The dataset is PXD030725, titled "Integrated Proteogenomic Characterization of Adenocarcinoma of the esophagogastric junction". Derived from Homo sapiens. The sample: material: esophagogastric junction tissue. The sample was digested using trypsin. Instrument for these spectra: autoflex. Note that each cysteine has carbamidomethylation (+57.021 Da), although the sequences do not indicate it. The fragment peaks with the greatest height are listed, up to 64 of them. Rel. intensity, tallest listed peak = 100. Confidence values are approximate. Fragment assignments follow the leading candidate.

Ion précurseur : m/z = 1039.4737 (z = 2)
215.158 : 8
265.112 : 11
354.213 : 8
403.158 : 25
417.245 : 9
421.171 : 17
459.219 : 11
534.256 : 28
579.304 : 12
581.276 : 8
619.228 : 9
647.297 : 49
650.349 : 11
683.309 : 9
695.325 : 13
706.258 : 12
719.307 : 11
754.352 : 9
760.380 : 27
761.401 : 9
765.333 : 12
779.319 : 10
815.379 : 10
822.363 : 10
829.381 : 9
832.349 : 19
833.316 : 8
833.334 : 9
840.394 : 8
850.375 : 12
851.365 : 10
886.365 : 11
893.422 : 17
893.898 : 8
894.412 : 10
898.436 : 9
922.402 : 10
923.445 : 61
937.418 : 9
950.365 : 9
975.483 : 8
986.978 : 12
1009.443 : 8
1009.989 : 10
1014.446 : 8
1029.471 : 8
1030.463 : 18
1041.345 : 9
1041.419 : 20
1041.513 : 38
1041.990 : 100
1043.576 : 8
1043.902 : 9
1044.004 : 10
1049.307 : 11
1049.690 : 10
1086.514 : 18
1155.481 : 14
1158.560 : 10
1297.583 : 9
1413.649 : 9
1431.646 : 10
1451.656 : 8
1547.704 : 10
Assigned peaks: 403.158 is b3-H2O | 417.245 is y3 | 421.171 is b3 | 534.256 is b4 | 647.297 is y5 | 760.380 is y6 | 822.363 is a7 | 829.381 is y14++ | 832.349 is b7-H2O | 833.334 is b7-NH3 | 850.375 is b7 | 893.422 is y15++ | 923.445 is y7 | 1030.463 is prec-H2O++ | 1086.514 is y8 | 1155.481 is b10 | 1297.583 is y11-H2O | 1413.649 is b12-H2O | 1431.646 is b12
Possible peptides:
* EYQLNDSAAYYLN(+0.98)DLER [90%]
Modifications: deamidation on N13
Molecular formula: C91H132N22O34
Error: +2.5 ppm
Bonds covered: 9 of 16
From protein: Guanine nucleotide-binding protein G(i) subunit alpha-2 (GNAI2, P04899)
Residues: 146-162
Species: Homo sapiens
Observed mass: 2076.933 Da
Order taken from the database: E1-Y2, N5-S7, N13-D14, L15-R17